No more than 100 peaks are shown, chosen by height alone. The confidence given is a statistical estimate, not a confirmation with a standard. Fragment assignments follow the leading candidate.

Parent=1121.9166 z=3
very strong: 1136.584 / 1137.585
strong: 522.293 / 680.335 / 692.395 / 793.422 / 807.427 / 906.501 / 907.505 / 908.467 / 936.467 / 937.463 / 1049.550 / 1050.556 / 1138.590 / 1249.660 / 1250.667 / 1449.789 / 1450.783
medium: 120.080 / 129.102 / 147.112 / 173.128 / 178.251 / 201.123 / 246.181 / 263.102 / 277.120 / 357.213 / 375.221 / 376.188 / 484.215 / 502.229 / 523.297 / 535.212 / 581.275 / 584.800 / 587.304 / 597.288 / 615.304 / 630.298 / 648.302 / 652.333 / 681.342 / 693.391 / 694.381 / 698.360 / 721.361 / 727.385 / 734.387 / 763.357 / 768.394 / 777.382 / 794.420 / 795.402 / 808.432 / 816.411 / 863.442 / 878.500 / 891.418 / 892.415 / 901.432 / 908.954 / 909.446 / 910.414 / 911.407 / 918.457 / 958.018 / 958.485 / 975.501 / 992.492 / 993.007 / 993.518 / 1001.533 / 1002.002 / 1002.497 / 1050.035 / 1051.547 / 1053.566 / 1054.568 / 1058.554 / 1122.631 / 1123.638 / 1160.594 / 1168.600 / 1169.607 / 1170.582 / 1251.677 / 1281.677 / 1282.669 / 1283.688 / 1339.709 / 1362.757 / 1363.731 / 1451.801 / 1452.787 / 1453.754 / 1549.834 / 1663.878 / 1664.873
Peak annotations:
ion	m/z
y(1)	147.112
y(2)	246.181
y(3)	375.221
y(4)	522.293
y(6)	692.395
y(7)	807.427
y(8)	936.467
y(9)	1049.550
y(10)	1136.584
y(11)	1249.660
y(12)	1362.757
y(13)	1449.789
y(15)	1663.878
b(5)	581.275
b(6)	680.335
b(7)	793.422
b(8)	906.501
b(9)	1053.566
b(10)	1168.600
b(10)(2+)	584.800
b(11)	1281.677
b(13)(2+)	698.360
b(17)(2+)	908.467
y(1)-H2O	129.102
y(3)-H2O	357.213
y(8)-H2O	918.457
b(15)-H2O(2+)	768.394
b(19)-H2O(2+)	992.492
int(SL-CO)	173.128
int(SL)	201.123
int(FD)	263.102
int(FE)	277.120
int(IFD)	376.188
F immonium	120.080
y(4) 13C	523.297
b(6) 13C	681.342
b(7) 13C	794.420
y(7) 13C	808.432
b(8) 13C	907.505
y(8) 13C	937.463
y(9) 13C	1050.556
b(9) 13C	1054.568
y(10) 13C	1137.585
y(10) 13C2	1138.590
b(10) 13C	1169.607
y(11) 13C	1250.667
y(11) 13C2	1251.677
b(11) 13C	1282.669
y(13) 13C	1450.783
y(15) 13C	1664.873
Rank 1: GKEEHVLIFDLGGGTFDVSLLSIEDGIFEVK
Probability correct: 99%
Chemical formula: C154H239N35O49 | Theoretical neutral mass: 3362.7286 Da | Error: -0.2 ppm | Explained intensity: 69% | Bond coverage: 22 of 30 | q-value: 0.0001 | Order not fixed by the main ion series: G1-H5, G14-F16, G26-I27

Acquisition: Conditions of this sample: organism: Saccharomyces cerevisiae. Digestion was done with trypsin. The method of fragmentation was HCD.